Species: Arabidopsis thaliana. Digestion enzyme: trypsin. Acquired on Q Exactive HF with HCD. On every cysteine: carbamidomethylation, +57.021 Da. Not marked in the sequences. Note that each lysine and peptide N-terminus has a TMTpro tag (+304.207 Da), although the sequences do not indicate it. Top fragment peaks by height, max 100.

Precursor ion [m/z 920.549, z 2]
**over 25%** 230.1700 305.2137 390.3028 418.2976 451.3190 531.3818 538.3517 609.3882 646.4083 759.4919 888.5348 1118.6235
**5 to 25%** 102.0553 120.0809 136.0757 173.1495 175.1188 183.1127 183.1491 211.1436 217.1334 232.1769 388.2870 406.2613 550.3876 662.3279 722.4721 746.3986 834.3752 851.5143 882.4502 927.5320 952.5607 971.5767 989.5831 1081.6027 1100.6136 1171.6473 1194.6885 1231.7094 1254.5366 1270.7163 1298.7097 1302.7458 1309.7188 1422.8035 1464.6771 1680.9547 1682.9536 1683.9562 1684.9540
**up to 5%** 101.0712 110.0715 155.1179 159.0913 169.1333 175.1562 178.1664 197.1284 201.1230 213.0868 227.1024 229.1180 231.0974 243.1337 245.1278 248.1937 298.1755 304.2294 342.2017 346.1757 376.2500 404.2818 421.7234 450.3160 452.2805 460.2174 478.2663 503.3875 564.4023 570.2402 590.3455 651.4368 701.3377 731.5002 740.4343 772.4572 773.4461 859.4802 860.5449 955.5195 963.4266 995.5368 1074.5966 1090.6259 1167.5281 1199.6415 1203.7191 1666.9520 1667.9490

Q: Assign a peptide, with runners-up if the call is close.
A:
#1 IIDLETEIASK | secure

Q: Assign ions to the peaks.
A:
imm(E)	102.06
int. ID-CO	201.12
int. ET-H2O	213.09
int. ID	229.12
int. ET	231.10
int. LE	243.13
tag ion	305.21
int. IDL	342.20
a1	390.30
b1	418.30
y1	451.32
a2	503.39
b2	531.38
y2	538.35
y3	609.39
b3	646.41
y4	722.47
a4	731.50
b4	759.49
y5	851.51
a5	860.54
b5	888.53
y6	952.56
b6-H2O	971.58
b6	989.58
y7	1081.60
a7	1090.63
b7-H2O	1100.61
b7	1118.62
y8	1194.69
a8	1203.72
b8	1231.71
b9	1302.75
y9	1309.72
y10	1422.80

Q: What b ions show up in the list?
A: b1, b2, b3, b4, b5, b6, b7, b8 and b9.

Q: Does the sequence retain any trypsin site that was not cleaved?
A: Missed cleavages: none.

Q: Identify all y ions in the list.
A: y1, y2, y3, y4, y5, y6, y7, y8, y9 and y10.